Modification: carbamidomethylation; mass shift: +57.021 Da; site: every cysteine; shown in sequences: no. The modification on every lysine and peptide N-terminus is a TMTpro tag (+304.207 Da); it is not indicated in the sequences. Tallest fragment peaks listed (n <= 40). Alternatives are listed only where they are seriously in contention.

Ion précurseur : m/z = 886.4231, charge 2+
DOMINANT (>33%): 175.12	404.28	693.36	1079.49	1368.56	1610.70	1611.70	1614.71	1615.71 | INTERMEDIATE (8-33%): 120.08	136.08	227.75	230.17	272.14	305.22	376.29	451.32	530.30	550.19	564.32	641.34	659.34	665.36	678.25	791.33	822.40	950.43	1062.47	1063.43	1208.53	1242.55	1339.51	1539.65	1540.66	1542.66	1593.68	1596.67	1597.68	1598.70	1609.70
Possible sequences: {"VCEPCYEQLNR": "high, 99%"}
PTMs: only the fixed ones
Theoretical neutral mass: 1770.8354 Da
Precursor mass error: -2.1 ppm
Matched intensity: 49%
Backbone bonds with an ion: 7 of 10
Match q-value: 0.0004
Protein: Hepatocyte growth factor-regulated tyrosine kinase substrate (HGS, O14964)
Residues: 211-221
Measured neutral mass: 1770.832 Da
Order not fixed by the main ion series: P4-C5, Q8-N10
Fragment annotation:
175.12	y1+
530.30	y4+
659.34	y5+
822.40	y6+
1079.49	y8+
1208.53	y9+
1368.56	y10+
404.28	b1+
564.32	b2+
693.36	b3+
950.43	b5+
1242.55	b7+
272.14	y2-NH3+
641.34	y5-H2O+
1062.47	y8-NH3+
376.29	a1+
665.36	a3+
550.19	internal-EPCY
678.25	internal-PCYEQ
136.08	immonium Y
305.22	tag ion

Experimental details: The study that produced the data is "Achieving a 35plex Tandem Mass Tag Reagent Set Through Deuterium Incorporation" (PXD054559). The sample analysed here came from Homo sapiens. The digestion used trypsin. Peptide fragmentation: HCD.